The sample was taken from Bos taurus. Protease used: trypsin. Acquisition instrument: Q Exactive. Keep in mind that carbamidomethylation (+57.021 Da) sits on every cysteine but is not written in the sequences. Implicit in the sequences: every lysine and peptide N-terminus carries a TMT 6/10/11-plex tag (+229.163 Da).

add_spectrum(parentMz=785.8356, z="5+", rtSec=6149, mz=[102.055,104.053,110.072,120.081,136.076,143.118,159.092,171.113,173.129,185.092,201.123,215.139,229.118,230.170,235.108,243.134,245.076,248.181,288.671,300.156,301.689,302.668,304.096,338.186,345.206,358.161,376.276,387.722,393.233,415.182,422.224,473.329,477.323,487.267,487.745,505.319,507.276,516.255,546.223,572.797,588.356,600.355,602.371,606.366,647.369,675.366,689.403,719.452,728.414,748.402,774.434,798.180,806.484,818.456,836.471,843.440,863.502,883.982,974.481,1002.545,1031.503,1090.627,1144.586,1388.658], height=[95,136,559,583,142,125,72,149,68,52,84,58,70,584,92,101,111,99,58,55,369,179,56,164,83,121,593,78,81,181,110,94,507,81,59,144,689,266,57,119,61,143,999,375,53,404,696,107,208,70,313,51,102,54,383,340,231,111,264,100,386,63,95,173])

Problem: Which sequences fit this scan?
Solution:
  YNPAVIDFEMKPIHEILQHTNLGSLETK, firm

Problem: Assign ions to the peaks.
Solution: 102.055 Imm-E, 104.053 Imm-M, 110.072 Imm-H, 120.081 Imm-F, 136.076 Imm-Y, 230.170 tag ion, 376.276 y1+, 393.233 b1+, 477.323 y2+, 507.276 b2+, 588.356 y3-H2O+, 606.366 y3+, 647.369 a4+, 675.366 b4+, 719.452 y4+, 748.402 b15+++, 774.434 b5+, 806.484 y5+, 863.502 y6+, 883.982 b11++, 1002.545 b7+, 1090.627 y8+

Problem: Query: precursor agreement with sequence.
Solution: -0.3 ppm, based on a calculated m/z of 785.8358.

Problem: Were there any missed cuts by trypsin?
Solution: No, none.